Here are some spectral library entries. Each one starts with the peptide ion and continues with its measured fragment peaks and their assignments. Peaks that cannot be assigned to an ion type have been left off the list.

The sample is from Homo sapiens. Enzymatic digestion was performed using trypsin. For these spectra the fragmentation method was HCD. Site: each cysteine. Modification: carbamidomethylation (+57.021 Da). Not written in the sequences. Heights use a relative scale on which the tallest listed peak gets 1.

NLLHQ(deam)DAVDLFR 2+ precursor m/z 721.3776
120.081 : 0.129 immonium F
175.119 : 0.136 y1
200.139 : 0.466 a2
223.154 : 0.058 internal LH-CO
228.134 : 0.446 b2
251.149 : 0.163 internal LH
261.158 : 0.095 internal LF
267.107 : 0.079 internal HQ(deam)
341.217 : 0.208 b3
435.271 : 0.329 y3
450.278 : 0.071 a4
478.276 : 0.167 b4
550.296 : 0.089 y4
551.270 : 0.889 y9++
590.289 : 0.089 b5-NH3
607.313 : 0.079 b5
607.810 : 0.297 y10++
649.359 : 0.075 y5
712.863 : 0.197 precursor-NH3++
793.386 : 0.073 b7
835.427 : 0.491 y7
946.454 : 0.079 y8-H2O
964.468 : 1.000 y8
1007.467 : 0.085 b9
1101.531 : 0.955 y9
1214.615 : 0.295 y10
Match confidence: secure

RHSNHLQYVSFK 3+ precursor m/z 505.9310
110.071 : 0.297 immonium H
120.081 : 0.393 immonium F
129.102 : 0.511 y1-H2O
130.086 : 0.346 y1-NH3
136.075 : 0.061 immonium Y
147.112 : 0.494 y1
242.149 : 0.117 internal LQ
294.176 : 0.200 y2
308.139 : 0.083 b5-NH3++
316.653 : 1.000 b5++
373.195 : 0.378 b6++
381.211 : 0.401 y3
428.707 : 0.146 b7-NH3++
437.224 : 0.776 b7++
480.274 : 0.151 y4
495.240 : 0.469 b4
500.257 : 0.530 precursor-NH3+++
510.240 : 0.077 b8-NH3++
518.755 : 0.685 b8++
568.290 : 0.301 b9++
602.801 : 0.463 b10-H2O++
611.801 : 0.200 b10++
615.269 : 0.217 b5-NH3
632.297 : 0.920 b5
643.343 : 0.430 y5
676.828 : 0.064 b11-NH3++
745.377 : 0.186 b6
753.388 : 0.084 y6-H2O
754.367 : 0.249 y6-NH3
771.401 : 0.458 y6
Match confidence: secure